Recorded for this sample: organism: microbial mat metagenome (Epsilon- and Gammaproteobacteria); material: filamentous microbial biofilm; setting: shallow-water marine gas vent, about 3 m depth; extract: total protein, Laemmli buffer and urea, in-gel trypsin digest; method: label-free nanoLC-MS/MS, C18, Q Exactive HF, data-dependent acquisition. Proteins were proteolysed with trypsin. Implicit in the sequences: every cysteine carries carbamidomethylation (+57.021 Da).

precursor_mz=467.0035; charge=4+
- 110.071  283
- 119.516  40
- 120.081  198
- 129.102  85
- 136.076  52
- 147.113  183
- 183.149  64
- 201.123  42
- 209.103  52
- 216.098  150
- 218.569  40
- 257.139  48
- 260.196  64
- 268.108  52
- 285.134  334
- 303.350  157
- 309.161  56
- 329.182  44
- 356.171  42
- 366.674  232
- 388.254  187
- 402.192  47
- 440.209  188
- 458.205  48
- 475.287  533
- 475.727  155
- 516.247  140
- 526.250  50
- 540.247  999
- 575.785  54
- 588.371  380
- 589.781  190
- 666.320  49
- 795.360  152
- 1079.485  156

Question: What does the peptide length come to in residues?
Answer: 18 residues long.

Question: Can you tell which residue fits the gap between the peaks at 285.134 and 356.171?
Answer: The spacing of 71.037 matches alanine (A), whose residue mass is 71.037.

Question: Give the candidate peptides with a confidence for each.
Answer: FHALTGHDAEVVLSGALK
Estimated confidence: almost certain

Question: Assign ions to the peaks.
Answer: imm(H) at 110.071; imm(F) at 120.081; y1-H2O at 129.102; y1 at 147.113; internal-LS at 201.123; internal-HA at 209.103; internal-SGA at 216.098; a2 at 257.139; y2 at 260.196; b2 at 285.134; internal-LSGA at 329.182; b3 at 356.171; y4 at 388.254; b8^2+ at 440.209; y5 at 475.287; b9^2+ at 475.727; b10^2+ at 540.247; y6 at 588.371; b11^2+ at 589.781; b10 at 1079.485